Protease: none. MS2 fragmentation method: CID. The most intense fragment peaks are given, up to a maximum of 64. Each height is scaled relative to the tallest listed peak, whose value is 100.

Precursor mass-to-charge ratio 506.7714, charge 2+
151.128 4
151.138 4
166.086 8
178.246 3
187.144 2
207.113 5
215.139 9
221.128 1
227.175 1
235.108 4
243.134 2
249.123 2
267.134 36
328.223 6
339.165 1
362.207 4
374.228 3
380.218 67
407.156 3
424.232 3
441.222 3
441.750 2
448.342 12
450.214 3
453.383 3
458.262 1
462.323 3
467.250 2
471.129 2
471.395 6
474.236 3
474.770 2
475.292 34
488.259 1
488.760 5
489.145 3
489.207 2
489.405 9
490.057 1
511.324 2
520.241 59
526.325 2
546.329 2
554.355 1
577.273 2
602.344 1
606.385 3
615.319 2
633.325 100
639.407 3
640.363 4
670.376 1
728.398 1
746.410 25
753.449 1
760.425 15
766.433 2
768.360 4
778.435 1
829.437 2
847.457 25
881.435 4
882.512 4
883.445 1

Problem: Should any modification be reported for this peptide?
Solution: Negative.

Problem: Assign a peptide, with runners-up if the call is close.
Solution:
- AYGDIILTF	0.99

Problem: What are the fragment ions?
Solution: 166.086 [y1]; 267.134 [y2]; 380.218 [y3]; 606.385 [y5]; 778.435 [y7]; 235.108 [b2]; 407.156 [b4]; 520.241 [b5]; 633.325 [b6]; 746.410 [b7]; 847.457 [b8]; 249.123 [y2-H2O]; 362.207 [y3-H2O]; 475.292 [y4-H2O]; 760.425 [y7-H2O]; 615.319 [b6-H2O]; 728.398 [b7-H2O]; 207.113 [a2]; 187.144 [int LT-CO]; 215.139 [int LT]; 227.175 [int II]; 328.223 [int ILT]
Likely also present: ALLNVELEL, charge 2, m/z 507.30; its peaks: 374.228 [y3]; 511.324 [b5]; 602.344 [y5]; 640.363 [b6]; 753.449 [b7]